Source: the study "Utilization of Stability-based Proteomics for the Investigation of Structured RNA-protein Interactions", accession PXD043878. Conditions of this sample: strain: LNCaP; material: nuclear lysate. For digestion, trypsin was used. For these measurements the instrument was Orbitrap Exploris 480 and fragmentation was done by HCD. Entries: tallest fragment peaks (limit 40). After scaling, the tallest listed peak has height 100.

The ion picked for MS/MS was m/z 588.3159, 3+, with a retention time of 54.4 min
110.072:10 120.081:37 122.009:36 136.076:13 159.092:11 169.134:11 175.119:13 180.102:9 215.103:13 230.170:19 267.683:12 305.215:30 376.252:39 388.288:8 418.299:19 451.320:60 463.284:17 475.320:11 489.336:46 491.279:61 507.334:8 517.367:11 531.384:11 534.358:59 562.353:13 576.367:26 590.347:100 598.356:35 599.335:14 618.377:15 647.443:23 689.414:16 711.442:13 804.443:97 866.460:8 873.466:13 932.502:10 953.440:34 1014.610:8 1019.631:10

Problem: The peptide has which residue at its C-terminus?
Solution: Lysine, symbol K.

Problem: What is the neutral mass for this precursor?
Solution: Using (m/z − 1.00728) × 3, the mass is 1761.926 Da.

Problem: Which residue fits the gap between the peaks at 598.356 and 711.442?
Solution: A residue mass of 113.084, that of leucine or isoleucine (L/I), matches the observed gap of 113.086.

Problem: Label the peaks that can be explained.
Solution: 451.320 = y1, 598.356 = y2, 711.442 = y3, 491.279 = b2, 590.347 = b3, 689.414 = b4, 804.443 = b5, 953.440 = b6, 534.358 = y2-CH4SO, 647.443 = y3-CH4SO, 463.284 = a2, 562.353 = a3, 215.103 = internal VD, 305.215 = whole tag

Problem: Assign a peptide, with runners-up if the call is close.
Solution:
* (tmtpro)-GEVVDC(mmts)VIM(ox)K(tmtpro) 99%